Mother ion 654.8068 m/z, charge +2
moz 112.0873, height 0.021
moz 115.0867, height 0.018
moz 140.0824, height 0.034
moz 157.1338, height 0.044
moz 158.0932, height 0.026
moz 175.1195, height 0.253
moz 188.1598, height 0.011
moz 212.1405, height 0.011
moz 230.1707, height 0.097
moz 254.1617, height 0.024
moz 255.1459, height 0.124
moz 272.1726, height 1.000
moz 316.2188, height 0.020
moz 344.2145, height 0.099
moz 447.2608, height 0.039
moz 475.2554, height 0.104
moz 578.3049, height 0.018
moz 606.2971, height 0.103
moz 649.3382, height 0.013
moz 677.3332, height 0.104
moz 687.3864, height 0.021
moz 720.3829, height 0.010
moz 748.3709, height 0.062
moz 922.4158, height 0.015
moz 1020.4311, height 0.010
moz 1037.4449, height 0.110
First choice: (+229.16)-NMMAAC(+71.04)DPR
Estimated confidence: near certain, 99%
PTMs: a TMT 6/10/11-plex tag on the N-terminus and propionamide on C6
Molecular formula: C49[13C]4H90N15[15N]O16S3
Share of listed intensity explained: 93%
Cleavages seen: 8 of 8
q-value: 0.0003
Observed mass: 1307.599 Da
Stretches of unproven order: none
Ions assigned: 112.09: immonium R-NH3, 158.09: y1-NH3, 175.12: y1, 230.17: whole tag, 254.16: y2-H2O, 255.15: y2-NH3, 272.17: y2, 316.22: a1, 344.21: b1, 447.26: a2, 475.26: b2, 578.30: a3, 606.30: b3, 649.34: a4, 677.33: b4, 748.37: b5, 922.42: b6, 1037.44: b7

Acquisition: Sample from Mus musculus. Sample conditions: material: brain myelin; mixed conditions: wild type and FA2H knockout at 6, 13 and 17 months. Cleavage enzyme: trypsin. Measured on LTQ Orbitrap Velos. Where isotope peaks gave a fragment's charge, it was converted to its singly charged m/z.